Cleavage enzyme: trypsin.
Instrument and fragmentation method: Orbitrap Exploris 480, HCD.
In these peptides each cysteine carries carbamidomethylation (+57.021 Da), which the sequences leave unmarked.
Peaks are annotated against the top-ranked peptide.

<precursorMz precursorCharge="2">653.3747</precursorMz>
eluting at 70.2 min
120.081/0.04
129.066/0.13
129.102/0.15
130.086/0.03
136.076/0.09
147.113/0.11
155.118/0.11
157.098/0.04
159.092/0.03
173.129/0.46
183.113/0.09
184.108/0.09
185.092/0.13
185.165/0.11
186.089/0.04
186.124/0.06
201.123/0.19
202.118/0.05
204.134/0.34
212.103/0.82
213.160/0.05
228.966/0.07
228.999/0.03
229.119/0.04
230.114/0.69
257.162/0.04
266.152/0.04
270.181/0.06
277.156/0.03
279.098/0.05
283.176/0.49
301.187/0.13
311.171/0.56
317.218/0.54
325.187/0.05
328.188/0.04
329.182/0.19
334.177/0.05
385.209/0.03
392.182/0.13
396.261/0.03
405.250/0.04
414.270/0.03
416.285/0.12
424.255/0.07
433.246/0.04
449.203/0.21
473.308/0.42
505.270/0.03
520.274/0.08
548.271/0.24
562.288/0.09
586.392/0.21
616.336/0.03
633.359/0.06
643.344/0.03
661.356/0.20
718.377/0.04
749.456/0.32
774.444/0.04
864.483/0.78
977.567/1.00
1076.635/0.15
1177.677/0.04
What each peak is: b2 (129.066); y1-H2O (129.102); y1-NH3 (130.086); immonium Y (136.076); y1 (147.113); int(GV) (157.098); int(TV-CO) (173.129); int(TV-H2O) (183.113); int(VI-CO) (185.165); y2-H2O (186.124); int(TV) (201.123); a3 (202.118); y2 (204.134); b3-H2O (212.103); int(VI) (213.160); int(ID) (229.119); b3 (230.114); int(LGV) (270.181); int(YL) (277.156); int(DY) (279.098); a4 (301.187); b4-H2O (311.171); y3 (317.218); int(VID) (328.188); b4 (329.182); int(YLG) (334.177); int(IDY) (392.182); y4 (416.285); b5-H2O (424.255); int(YLGV) (433.246); int(DYLG) (449.203); y5 (473.308); y6 (586.392); y7 (749.456); y8 (864.483); y9 (977.567); y10 (1076.635); y11 (1177.677)
Suggested sequence: GATVIDYLGVLGK
Confidence: 99%
Modified residues: none; Monoisotopic mass: 1304.7340 Da; Cleavages seen: 11 of 12; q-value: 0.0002; Neutral mass: 1304.735 Da; Order taken from the database: G1-A2